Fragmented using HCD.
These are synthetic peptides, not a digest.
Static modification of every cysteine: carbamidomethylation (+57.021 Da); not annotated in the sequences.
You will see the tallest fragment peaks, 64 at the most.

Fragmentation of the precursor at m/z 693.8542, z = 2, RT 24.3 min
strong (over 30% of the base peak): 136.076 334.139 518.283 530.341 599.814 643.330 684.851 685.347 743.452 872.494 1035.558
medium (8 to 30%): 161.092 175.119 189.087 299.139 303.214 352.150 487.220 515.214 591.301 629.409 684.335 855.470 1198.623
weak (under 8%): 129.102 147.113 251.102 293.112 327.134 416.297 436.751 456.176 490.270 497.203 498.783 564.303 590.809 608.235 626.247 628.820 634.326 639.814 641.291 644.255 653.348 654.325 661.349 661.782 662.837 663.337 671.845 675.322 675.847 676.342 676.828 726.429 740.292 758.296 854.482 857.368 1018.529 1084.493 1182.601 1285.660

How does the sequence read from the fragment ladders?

Precursor m/z 693.8542 at 2+ works out to 1385.694 Da neutral mass.

In the y series, reading runs from the C-terminus and begins at water plus a proton (19.018):
y1 175.119: +156.101 = R
y2 303.214: +128.095 = K
y3 416.297: +113.083 = L/I
y4 530.341: +114.044 = N
y5 629.409: +99.068 = V
y6 743.452: +114.043 = N
y7 872.494: +129.042 = E
y8 1035.558: +163.064 = Y
y9 1198.623: +163.065 = Y
y10 1285.660: +87.037 = S
Mass difference, last y ion to MH+: 101.04 = T

Starting from a proton (1.007), the b series reads from the N-terminus:
b2 189.087: +188.080 = a gap consistent with G + M, or S + T
b3 352.150: +163.063 = Y
b4 515.214: +163.064 = Y
b5 644.255: +129.041 = E
b6 758.296: +114.041 = N
b7 857.368: +99.072 = V
b9 1084.493: +227.125 = a gap consistent with A + R, or L/I + N, or Q + V
Whole peptide (MH+, less water) minus the last b ion: 284.20 = a gap consistent with K + R

The matching peptide is TSYYENVNIKR; 1385.694 Da is its calculated mass. The mass differences alone cannot distinguish L from I.

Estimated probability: 0.99
Fragment ions: 599.814 -> y9++; 872.494 -> y7; 1035.558 -> y8; 685.347 -> precursor-NH3++; 743.452 -> y6; 136.076 -> immonium Y; 684.851 -> precursor-H2O++; 334.139 -> b3-H2O; 518.283 -> y8++; 643.330 -> y10++; 530.341 -> y4; 352.150 -> b3; 175.119 -> y1; 303.214 -> y2; 1198.623 -> y9; 189.087 -> b2; 629.409 -> y5; 299.139 -> int(YY-CO); 161.092 -> a2; 487.220 -> a4; 515.214 -> b4; 591.301 -> y9-NH3++; 855.470 -> y7-NH3; 644.255 -> b5; 1018.529 -> y8-NH3; 1084.493 -> b9; 416.297 -> y3; 857.368 -> b7; 436.751 -> y7++; 327.134 -> int(YY); 726.429 -> y6-NH3; 626.247 -> b5-H2O; 758.296 -> b6; 456.176 -> int(YYE); 293.112 -> int(YE); 854.482 -> y7-H2O; 634.326 -> y10-H2O++; 251.102 -> int(SY); 590.809 -> y9-H2O++; 497.203 -> b4-H2O; 740.292 -> b6-H2O; 1285.660 -> y10